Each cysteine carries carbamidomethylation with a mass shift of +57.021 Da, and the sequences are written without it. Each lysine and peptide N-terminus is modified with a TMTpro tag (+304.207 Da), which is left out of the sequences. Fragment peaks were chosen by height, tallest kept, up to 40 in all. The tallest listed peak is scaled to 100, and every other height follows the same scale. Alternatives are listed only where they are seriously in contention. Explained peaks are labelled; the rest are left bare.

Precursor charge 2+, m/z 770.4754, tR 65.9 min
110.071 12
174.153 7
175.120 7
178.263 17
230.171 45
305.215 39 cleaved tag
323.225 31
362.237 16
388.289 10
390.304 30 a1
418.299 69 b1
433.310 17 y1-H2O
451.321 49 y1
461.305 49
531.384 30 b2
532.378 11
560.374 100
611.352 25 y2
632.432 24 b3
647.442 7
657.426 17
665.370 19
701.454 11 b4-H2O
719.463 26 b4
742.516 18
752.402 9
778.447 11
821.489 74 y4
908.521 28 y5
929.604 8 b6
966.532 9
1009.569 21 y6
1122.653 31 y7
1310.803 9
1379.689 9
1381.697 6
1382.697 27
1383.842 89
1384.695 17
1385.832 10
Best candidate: ILTSPLCK (confidence 99%)
Molecular formula: C57[13C]14H124N12[15N]4O18S | Error: +0.7 ppm | Protein's organism: Mus musculus | Observed mass: 1538.936 Da

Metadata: Taxonomy: Mus musculus. Sample details: material: heart. Digested with trypsin. MS2 spectra: HCD, acquired on Orbitrap Fusion Lumos.